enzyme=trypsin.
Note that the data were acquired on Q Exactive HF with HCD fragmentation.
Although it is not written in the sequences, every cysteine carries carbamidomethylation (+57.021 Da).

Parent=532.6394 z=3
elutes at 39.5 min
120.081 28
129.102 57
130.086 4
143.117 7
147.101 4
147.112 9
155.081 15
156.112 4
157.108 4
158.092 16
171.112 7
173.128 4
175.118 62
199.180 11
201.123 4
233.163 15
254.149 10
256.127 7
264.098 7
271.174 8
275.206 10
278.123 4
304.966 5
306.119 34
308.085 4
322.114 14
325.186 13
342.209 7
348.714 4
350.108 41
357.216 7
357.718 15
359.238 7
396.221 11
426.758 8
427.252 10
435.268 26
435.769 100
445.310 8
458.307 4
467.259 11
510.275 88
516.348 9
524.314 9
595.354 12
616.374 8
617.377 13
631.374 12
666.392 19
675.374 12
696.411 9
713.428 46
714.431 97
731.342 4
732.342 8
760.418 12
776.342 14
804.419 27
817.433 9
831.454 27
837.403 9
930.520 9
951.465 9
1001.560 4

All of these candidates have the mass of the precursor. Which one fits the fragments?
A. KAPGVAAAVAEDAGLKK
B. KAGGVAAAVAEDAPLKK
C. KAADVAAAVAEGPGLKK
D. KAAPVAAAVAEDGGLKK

Answer: A, KAPGVAAAVAEDAGLKK. The b and y ions that match come to 12 for A, 2 for B, 4 for C and 5 for D.

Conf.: 0.99
Fragment assignments:
  129.102 y1-H2O+
  831.454 y8+
  435.268 b5-H2O+
  666.392 b8+
  325.186 b8-NH3++
  760.418 y7+
  595.354 b7+
  631.374 y6+
  254.149 b6-NH3++
  275.206 y2+
  524.314 b6+
  516.348 y5+
  147.112 y1+
  930.520 y9+
  445.310 y4+
  130.086 y1-NH3+
  1001.560 y10+